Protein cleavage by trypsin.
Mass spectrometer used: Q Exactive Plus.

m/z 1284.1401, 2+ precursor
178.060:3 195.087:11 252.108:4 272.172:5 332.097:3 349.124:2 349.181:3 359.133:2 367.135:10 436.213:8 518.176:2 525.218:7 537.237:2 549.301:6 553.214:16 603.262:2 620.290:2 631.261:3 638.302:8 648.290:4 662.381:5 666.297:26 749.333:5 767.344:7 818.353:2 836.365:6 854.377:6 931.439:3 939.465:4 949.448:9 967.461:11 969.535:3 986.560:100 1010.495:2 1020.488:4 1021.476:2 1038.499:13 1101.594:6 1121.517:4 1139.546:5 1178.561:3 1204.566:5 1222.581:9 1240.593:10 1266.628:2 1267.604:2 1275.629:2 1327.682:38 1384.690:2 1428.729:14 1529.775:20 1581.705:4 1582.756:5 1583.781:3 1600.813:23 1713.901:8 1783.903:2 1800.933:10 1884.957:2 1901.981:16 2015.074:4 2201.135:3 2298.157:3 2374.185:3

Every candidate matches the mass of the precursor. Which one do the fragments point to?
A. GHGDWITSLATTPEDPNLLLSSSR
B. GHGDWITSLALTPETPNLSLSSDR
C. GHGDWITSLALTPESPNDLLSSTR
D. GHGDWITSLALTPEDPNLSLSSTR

Pick A, GHGDWITSLATTPEDPNLLLSSSR.

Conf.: 0.99
Peak assignments: y9 = 986.560, y12 = 1327.682, b6 = 666.297, y15 = 1600.813, y14 = 1529.775, y18 = 1901.981, b5 = 553.214, y13 = 1428.729, b10 = 1038.499, b9 = 967.461, b2 = 195.087, y17 = 1800.933, b4 = 367.135, b12 = 1240.593, b12-H2O = 1222.581, b9-H2O = 949.448, y4 = 436.213, a6 = 638.302, y16 = 1713.901, a5 = 525.218, b7 = 767.344, b8 = 854.377, b8-H2O = 836.365, y10 = 1101.594, y5 = 549.301, y6 = 662.381, b11 = 1139.546, b7-H2O = 749.333, b3 = 252.108, y19 = 2015.074, a9 = 939.465, b10-H2O = 1020.488, b6-H2O = 648.290, b15 = 1581.705, y21-H2O = 2298.157, y9-NH3 = 969.535, y15-NH3 = 1583.781, y3 = 349.181, y20 = 2201.135, GDW internal = 359.133, precursor-NH3++ = 1275.629, b4-H2O = 349.124, y18-NH3 = 1884.957, y17-NH3 = 1783.903